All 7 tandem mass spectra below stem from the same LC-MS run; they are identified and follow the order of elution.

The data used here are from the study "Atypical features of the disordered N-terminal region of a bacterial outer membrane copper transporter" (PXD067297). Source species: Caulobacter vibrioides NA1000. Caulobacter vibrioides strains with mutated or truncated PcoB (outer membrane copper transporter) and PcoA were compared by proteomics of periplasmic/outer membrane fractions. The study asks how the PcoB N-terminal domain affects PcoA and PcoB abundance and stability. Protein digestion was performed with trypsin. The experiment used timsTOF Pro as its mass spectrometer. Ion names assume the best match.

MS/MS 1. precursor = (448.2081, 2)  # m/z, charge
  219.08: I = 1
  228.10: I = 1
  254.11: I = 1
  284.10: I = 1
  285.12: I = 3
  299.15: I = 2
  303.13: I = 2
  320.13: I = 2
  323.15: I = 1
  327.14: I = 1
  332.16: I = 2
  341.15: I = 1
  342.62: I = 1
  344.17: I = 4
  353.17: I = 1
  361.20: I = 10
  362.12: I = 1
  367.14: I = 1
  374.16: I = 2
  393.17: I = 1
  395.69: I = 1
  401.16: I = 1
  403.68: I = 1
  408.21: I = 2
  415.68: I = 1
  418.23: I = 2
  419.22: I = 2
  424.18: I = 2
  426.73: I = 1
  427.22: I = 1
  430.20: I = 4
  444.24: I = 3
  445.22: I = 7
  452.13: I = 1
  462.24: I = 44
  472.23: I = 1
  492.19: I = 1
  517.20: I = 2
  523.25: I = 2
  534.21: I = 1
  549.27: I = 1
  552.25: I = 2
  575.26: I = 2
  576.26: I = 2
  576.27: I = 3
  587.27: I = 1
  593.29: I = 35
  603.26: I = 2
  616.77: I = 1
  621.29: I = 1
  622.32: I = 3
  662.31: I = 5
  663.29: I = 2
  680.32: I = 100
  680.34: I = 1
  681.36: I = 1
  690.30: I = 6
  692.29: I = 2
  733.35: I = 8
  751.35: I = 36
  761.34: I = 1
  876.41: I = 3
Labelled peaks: 361.20 (y2 +WR), 462.24 (y3 +T), 593.29 (y4 +M), 680.32 (y5 +S), 751.35 (y6 +A), 303.13 (b4), 344.17 (y2-17), 444.24 (y3-18), 445.22 (y3-17), 576.26 (y4-17), 662.31 (y5-18), 663.29 (y5-17), 733.35 (y6-18), 285.12 (b4-18), 517.20 (b6-18), 320.13 (int SMT)
Likeliest peptide: GSASMTWR (very strong)
PTMs: none
Precursor neutral mass: 894.402 Da

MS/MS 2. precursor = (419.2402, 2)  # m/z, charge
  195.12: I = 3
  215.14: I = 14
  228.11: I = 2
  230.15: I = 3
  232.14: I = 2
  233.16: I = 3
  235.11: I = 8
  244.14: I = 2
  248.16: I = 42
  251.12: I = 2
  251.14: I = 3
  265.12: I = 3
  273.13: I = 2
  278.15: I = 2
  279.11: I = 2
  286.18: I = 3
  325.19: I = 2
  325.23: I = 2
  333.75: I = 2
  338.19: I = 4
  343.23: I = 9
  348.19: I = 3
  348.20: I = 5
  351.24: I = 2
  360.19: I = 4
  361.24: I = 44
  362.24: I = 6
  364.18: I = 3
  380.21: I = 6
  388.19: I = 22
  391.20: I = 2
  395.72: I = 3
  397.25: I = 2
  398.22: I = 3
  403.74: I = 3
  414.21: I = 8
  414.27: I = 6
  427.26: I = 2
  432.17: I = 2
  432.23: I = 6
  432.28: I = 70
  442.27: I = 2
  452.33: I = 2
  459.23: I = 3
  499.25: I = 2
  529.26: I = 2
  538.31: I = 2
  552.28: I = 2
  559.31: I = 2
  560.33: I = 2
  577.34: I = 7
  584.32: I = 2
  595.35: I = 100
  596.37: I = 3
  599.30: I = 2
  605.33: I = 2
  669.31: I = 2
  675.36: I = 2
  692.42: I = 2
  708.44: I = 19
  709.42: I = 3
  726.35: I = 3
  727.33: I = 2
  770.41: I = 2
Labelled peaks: 248.16 (y2 +TK), 361.24 (y3 +L), 432.28 (y4 +A), 595.35 (y5 +Y), 230.15 (y2-18), 343.23 (y3-18), 414.27 (y4-18), 577.34 (y5-18), 388.19 (b3-18), 215.14 (a2), 235.11 (int YA), 286.18 (int ALT)
Likeliest peptide: ELYALTK (very strong)
PTMs: none
Precursor neutral mass: 836.466 Da

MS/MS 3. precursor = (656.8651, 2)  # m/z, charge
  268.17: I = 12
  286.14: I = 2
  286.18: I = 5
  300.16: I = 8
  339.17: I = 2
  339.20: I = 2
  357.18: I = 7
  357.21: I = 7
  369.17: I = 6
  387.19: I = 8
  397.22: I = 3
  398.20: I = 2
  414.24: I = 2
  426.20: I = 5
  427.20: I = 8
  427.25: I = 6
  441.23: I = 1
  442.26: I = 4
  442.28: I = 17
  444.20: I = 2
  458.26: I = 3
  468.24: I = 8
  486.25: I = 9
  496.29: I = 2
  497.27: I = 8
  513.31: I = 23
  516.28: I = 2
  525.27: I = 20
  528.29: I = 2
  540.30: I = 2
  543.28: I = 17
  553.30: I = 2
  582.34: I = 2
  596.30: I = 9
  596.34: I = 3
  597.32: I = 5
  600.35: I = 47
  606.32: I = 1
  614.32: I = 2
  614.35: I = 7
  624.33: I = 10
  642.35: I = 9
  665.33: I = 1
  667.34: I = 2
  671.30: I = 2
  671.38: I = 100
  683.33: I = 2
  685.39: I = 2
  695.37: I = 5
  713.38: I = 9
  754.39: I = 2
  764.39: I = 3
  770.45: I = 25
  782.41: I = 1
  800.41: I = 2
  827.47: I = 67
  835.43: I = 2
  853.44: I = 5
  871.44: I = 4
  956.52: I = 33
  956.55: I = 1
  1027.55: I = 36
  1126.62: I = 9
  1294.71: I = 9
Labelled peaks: 442.28 (y4), 513.31 (y5 +A), 600.35 (y6 +S), 671.38 (y7 +A), 770.45 (y8 +V), 827.47 (y9 +G), 414.24 (y9^2), 956.52 (y10 +E), 1027.55 (y11 +A), 1126.62 (y12 +V), 286.18 (b3 +VSV), 357.21 (b4 +A), 486.25 (b5 +E), 543.28 (b6 +G), 642.35 (b7 +V), 713.38 (b8 +A), 800.41 (b9 +S), 871.44 (b10 +A), 496.29 (y5-17), 582.34 (y6-18), 268.17 (b3-18), 468.24 (b5-18), 525.27 (b6-18), 624.33 (b7-18), 695.37 (b8-18), 782.41 (b9-18), 853.44 (b10-18), 458.26 (a5), 614.35 (a7), 685.39 (a8), 286.14 (int EGV), 300.16 (int VAE), 357.18 (int VAEG), 387.19 (int SVAE)
Likeliest peptide: VSVAEGVASAPAVR (very strong)
PTMs: none
Precursor neutral mass: 1311.716 Da

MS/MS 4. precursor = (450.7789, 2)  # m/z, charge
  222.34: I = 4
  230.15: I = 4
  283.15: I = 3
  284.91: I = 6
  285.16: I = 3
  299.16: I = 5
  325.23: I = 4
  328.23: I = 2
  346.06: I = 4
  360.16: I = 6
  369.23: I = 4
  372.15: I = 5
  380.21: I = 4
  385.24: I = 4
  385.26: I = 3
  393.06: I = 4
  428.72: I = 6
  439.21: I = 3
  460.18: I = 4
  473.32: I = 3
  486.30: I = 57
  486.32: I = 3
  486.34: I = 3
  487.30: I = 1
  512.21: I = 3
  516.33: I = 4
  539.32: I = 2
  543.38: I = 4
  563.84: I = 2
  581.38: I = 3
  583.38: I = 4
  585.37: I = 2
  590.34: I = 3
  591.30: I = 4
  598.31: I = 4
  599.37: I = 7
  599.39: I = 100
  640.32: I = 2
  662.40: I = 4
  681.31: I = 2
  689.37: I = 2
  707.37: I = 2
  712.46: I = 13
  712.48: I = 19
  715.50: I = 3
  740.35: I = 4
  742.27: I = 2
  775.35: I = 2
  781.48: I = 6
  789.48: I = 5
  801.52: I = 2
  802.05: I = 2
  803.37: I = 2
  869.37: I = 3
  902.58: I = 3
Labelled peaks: 385.26 (y3 +LPR), 486.30 (y4 +T), 599.39 (y5 +L), 712.48 (y6 +I), 581.38 (y5-18), 781.48 (y7-18)
Likeliest peptide: TSILTLPR (strong)
PTMs: none
Precursor neutral mass: 899.543 Da

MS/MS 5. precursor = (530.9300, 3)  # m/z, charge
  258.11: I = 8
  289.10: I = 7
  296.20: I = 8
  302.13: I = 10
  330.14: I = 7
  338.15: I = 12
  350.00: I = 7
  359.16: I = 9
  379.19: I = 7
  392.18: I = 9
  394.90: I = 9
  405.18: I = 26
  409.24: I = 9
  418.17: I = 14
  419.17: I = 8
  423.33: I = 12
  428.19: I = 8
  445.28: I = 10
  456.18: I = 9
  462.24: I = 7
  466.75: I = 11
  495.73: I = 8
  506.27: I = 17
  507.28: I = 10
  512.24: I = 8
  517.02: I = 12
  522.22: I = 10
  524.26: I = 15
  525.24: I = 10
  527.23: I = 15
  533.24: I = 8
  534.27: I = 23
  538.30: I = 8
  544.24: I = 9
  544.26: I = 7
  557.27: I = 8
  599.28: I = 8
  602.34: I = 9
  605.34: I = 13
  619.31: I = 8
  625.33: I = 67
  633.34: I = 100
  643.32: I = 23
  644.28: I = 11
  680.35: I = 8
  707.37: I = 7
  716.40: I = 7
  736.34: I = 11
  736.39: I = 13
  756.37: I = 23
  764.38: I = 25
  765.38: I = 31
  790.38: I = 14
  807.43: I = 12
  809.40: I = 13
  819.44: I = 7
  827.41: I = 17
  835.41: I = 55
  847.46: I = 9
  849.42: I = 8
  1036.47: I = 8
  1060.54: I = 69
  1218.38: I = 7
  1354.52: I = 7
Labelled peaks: 625.33 (y5), 756.37 (y6 +M), 827.41 (y7 +A), 338.15 (b3 +AEH), 633.34 (b6 +PVV), 764.38 (b7 +M), 835.41 (b8 +A), 809.40 (y7-18), 605.34 (a6), 736.39 (a7), 296.20 (int PVV)
Likeliest peptide: AEHPVVMAMSFFPK (very strong)
PTMs: none
Precursor neutral mass: 1589.768 Da

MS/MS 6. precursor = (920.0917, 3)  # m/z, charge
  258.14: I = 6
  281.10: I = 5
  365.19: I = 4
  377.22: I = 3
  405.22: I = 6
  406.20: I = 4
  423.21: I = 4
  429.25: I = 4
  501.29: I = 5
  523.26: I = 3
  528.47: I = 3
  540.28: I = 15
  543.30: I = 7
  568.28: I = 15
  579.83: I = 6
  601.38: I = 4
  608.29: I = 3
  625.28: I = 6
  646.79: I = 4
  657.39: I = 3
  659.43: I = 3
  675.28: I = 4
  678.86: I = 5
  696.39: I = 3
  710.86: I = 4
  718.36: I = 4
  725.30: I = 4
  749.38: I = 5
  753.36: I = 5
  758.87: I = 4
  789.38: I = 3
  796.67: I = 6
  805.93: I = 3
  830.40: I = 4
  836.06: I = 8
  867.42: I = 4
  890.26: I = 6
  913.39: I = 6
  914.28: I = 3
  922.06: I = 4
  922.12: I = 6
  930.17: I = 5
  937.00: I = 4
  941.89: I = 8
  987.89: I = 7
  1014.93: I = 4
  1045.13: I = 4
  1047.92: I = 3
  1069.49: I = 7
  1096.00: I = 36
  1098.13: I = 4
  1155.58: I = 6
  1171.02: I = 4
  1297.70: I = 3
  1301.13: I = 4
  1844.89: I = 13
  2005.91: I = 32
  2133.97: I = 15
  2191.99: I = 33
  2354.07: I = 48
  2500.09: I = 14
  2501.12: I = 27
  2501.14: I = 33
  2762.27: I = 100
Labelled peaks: 543.30 (y9^2), 678.86 (y12^2 +GVD), 758.87 (y13^2 +C(cam)), 2005.91 (y17), 2133.97 (y18 +Q), 1096.00 (y19^2 +G), 2354.07 (y20 +Y), 2501.12 (y21 +F), 258.14 (b3 +TGV), 405.22 (b4 +F), 568.28 (b5 +Y), 753.36 (b7 +GQ), 913.39 (b8 +C(cam)), 1014.93 (b18^2), 377.22 (a4), 540.28 (a5)
Likeliest peptide: TGVFYGQC(cam)SELC(cam)GVDHAFMPIEIK (strong)
PTMs: carbamidomethylation on C8 and carbamidomethylation on C12
Precursor neutral mass: 2757.253 Da

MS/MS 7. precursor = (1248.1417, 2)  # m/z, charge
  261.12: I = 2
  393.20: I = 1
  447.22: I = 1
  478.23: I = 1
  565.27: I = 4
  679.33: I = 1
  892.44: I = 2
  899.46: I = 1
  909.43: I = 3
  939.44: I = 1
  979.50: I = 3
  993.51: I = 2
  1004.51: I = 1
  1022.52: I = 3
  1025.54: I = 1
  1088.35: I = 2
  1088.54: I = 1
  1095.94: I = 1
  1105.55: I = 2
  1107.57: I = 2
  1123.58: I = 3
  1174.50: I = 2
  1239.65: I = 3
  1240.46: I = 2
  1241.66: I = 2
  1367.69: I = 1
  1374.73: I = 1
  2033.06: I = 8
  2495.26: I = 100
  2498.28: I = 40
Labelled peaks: 478.23 (y4), 565.27 (y5 +S), 892.44 (y8 +VDL), 2033.06 (y19), 909.43 (b8), 1022.52 (b9 +L), 1123.58 (b10 +T), 1004.51 (b9-18), 1105.55 (b10-18), 2495.26 (precursor)
Likeliest peptide: IADYPFTTLTPNLGVVDLSSSER (strong)
PTMs: none
Precursor neutral mass: 2494.269 Da